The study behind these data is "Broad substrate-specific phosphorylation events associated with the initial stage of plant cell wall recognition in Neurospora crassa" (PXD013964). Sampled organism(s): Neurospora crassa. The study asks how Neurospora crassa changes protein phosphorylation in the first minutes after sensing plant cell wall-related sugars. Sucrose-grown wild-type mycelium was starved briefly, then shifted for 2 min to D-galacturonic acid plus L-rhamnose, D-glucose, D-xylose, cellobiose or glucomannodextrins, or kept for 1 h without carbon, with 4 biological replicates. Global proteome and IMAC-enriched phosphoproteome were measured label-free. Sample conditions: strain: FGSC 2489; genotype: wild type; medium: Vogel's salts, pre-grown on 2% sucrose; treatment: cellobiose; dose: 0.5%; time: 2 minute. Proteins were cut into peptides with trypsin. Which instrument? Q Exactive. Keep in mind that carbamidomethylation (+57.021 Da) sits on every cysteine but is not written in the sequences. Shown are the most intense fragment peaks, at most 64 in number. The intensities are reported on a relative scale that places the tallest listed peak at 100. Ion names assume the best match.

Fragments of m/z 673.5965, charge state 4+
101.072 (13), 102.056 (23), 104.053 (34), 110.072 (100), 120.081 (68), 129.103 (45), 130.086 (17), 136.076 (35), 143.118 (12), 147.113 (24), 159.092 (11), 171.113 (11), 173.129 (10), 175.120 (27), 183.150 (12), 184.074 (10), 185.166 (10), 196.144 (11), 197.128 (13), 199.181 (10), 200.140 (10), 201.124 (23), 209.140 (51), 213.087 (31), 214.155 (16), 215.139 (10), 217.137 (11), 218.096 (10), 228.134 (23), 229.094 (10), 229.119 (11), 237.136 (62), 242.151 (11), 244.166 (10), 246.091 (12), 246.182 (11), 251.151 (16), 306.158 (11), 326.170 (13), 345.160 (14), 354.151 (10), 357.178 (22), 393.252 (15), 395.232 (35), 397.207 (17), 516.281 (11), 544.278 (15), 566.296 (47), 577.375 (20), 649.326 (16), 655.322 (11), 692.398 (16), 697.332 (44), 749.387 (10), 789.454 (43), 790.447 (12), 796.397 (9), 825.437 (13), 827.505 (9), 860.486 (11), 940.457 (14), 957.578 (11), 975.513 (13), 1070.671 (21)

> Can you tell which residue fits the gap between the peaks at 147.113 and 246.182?
The interval measures 99.069 and matches valine (V), residue mass 99.068.

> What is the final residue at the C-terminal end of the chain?
K = lysine.

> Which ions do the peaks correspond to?
mz,ion
101.072,imm Q
102.056,imm E
104.053,imm M
110.072,imm H
120.081,imm F
129.103,y1-H2O
130.086,y1-NH3
143.118,AV-CO internal
147.113,y1
171.113,AV internal
173.129,SL-CO internal
197.128,y3++
201.124,SL internal
209.140,a2
213.087,PD internal
229.094,NN internal
229.119,LD internal
237.136,b2
246.182,y2
306.158,b3-H2O
326.170,PDL internal
345.160,MVN internal
357.178,GLDA internal
393.252,y3
395.232,y7++
397.207,LDAP internal
544.278,PDLAF internal
566.296,b5
577.375,y5
692.398,y6
697.332,b6
749.387,y14++
789.454,y7
796.397,b7
825.437,y16-H2O++
860.486,y8
975.513,y9

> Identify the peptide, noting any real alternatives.
HVSLEMVNNAVHSQGLDAPDLAFVK
Certainty: very high

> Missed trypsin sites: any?
No site was missed.

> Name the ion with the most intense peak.
The signal at m/z 110.072 corresponds to imm H, namely the immonium ion of histidine.